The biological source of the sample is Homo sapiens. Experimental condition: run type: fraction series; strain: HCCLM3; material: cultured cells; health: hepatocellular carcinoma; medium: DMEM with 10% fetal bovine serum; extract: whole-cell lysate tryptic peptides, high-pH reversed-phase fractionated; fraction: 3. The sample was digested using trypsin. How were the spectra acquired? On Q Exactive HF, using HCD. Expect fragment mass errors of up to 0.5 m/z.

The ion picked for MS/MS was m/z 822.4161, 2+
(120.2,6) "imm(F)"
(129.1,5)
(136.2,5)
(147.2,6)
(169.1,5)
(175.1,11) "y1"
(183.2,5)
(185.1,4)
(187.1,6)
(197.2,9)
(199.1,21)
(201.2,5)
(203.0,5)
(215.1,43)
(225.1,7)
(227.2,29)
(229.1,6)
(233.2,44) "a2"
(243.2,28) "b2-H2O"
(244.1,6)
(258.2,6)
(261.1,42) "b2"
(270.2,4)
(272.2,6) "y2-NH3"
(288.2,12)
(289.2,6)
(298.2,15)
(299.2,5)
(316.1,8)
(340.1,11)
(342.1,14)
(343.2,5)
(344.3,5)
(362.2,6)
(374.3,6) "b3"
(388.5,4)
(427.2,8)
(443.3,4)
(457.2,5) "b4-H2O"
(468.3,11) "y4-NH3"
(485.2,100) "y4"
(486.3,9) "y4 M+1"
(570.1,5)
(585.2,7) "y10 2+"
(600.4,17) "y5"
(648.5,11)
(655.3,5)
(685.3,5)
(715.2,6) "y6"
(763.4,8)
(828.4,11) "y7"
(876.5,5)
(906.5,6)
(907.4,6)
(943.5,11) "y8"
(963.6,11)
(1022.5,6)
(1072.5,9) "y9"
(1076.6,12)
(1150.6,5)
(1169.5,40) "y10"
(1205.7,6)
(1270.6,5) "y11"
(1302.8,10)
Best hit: LFLTPEDLDDPVNR
ID confidence: high, 99%
Elemental formula: C73H114N18O25
Monoisotopic mass: 1642.8203 Da
Precursor neutral mass: 1642.818 Da
Stretches of unproven order: L1-F2, P11-N13